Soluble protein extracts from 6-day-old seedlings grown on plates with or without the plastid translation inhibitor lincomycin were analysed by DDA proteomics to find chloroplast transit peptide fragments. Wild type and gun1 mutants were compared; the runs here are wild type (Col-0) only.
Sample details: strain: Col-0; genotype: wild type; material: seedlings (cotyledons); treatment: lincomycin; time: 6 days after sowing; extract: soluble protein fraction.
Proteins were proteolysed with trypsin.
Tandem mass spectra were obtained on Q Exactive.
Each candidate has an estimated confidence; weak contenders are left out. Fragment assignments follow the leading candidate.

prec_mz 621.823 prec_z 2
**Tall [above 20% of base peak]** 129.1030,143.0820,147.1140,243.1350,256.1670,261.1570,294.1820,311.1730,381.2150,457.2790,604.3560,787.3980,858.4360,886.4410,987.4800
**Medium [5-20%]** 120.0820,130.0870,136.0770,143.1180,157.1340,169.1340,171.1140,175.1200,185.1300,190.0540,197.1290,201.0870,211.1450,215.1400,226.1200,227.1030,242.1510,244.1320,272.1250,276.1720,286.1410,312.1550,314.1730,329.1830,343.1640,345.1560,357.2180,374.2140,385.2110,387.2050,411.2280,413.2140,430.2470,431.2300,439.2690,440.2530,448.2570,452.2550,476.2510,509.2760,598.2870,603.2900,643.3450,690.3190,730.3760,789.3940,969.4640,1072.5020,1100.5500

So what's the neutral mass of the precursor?
Result 1241.631 Da; calc: (m/z − 1.00728) × 2.

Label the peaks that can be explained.
147.1140,y1 +K
261.1570,y2 +N
457.2790,y4 +PV
643.3450,y6 +GE
730.3760,y7 +S
787.3980,y8 +G
858.4360,y9 +A
987.4800,y10 +E
143.0820,b2 +AA
256.1670,b3 +L
385.2110,b4 +E
129.1030,y1-H2O
130.0870,y1-NH3
244.1320,y2-NH3
439.2690,y4-H2O
440.2530,y4-NH3
969.4640,y10-H2O
357.2180,a4
157.1340,AL-CO internal
169.1340,PV-CO internal
185.1300,AL internal
197.1290,PV internal
201.0870,EA internal
215.1400,LE-CO internal
227.1030,EP internal
243.1350,LE internal
311.1730,PVN internal
314.1730,ALE internal

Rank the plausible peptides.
{"AALEAGSGEPVNK": "99%"}

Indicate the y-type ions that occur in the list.
y1, y2, y4, y6, y7, y8, y9 and y10.